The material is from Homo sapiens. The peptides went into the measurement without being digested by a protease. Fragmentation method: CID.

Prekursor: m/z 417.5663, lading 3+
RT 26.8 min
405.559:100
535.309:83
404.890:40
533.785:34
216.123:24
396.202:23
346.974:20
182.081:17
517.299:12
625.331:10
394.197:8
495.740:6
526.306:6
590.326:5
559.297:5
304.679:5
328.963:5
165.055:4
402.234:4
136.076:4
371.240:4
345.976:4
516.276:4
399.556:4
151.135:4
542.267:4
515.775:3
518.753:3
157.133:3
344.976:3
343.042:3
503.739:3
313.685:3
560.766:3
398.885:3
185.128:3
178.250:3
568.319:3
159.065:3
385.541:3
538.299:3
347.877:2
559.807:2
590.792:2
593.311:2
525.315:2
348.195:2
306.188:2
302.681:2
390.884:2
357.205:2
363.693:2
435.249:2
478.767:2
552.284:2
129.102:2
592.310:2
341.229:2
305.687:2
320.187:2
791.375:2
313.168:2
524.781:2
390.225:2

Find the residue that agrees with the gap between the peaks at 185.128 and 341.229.
Observed 156.101, residue mass 156.101, matched to arginine (R).

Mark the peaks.
182.081: y(1) +Y | 538.299: y(4) +RSL | 625.331: y(5) +S | 313.168: y(5) 2+ | 363.693: y(6) 2+ +T | 533.785: y(9) 2+ +RPS | 590.326: y(10) 2+ +L | 185.128: b(2) +AL | 341.229: b(3) +R | 525.315: b(5) +PS | 313.685: b(6) 2+ +T | 435.249: b(8) 2+ +SR | 478.767: b(9) 2+ +S | 535.309: b(10) 2+ +L | 524.781: y(9)-H2O 2+ | 304.679: b(6)-H2O 2+ | 348.195: b(7)-H2O 2+ | 526.306: b(10)-H2O 2+ | 157.133: a(2) | 136.076: imm(Y)

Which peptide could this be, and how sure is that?
ALRPSTSRSLY 99%